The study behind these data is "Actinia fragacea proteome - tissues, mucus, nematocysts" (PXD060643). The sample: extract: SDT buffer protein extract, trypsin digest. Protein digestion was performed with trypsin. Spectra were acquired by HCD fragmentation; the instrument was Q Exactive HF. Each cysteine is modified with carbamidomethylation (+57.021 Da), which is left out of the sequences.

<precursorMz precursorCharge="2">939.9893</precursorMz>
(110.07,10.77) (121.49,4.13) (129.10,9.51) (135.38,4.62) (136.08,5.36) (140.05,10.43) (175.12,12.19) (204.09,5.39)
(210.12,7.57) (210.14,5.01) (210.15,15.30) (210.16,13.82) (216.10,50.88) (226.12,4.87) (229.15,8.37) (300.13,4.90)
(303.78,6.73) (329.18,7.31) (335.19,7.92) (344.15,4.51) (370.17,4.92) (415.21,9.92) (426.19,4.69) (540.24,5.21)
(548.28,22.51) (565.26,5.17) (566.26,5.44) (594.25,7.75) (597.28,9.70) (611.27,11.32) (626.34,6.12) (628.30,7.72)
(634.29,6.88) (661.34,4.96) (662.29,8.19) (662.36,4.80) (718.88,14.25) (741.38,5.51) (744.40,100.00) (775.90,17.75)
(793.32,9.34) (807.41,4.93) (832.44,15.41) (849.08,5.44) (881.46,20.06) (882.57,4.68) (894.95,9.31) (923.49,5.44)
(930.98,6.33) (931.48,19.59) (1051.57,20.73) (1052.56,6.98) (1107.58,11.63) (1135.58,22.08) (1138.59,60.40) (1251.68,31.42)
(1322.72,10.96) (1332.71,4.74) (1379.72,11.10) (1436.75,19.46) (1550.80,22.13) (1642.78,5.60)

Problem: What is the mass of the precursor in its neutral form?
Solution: The expression (m/z − 1.00728) × 2 evaluates to 1877.964 Da.

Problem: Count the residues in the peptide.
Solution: 20 residues.

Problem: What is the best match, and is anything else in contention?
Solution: TNINGGAISLGHPVGTSGAR
ID confidence: 0.99

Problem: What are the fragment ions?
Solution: 175.12 -> y1 +R, 548.28 -> y6, 744.40 -> y8 +PV, 881.46 -> y9 +H, 1051.57 -> y11 +LG, 1138.59 -> y12 +S, 1251.68 -> y13 +I, 626.34 -> y13^2, 1322.72 -> y14 +A, 1379.72 -> y15 +G, 1436.75 -> y16 +G, 718.88 -> y16^2, 1550.80 -> y17 +N, 775.90 -> y17^2, 832.44 -> y18^2 +I, 216.10 -> b2 +TN, 329.18 -> b3 +I, 628.30 -> b7, 741.38 -> b8 +I, 1135.58 -> b12, 426.19 -> b4-17, 540.24 -> b6-17, 611.27 -> b7-17, 923.49 -> b10-18, 1107.58 -> a12, 930.98 -> precursor-18^2, 931.48 -> precursor-17^2, 300.13 -> internal-NGGA, 110.07 -> immonium H

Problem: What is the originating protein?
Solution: 3-ketoacyl-CoA thiolase, mitochondrial-like (LOC116307168, A0A6P8J7X2, Actinia tenebrosa), residues 341 to 360.

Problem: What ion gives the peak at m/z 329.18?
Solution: m/z: 329.18 | Ion: b3 | Description: the first 3 residues (TNI), charge 1+

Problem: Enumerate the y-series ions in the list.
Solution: y1, y6, y8, y9, y11, y12, y13, y14, y15, y16, y17 and y18.

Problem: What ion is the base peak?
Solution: Peak at m/z 744.40, assigned y8: the last 8 residues (PVGTSGAR), charge 1+.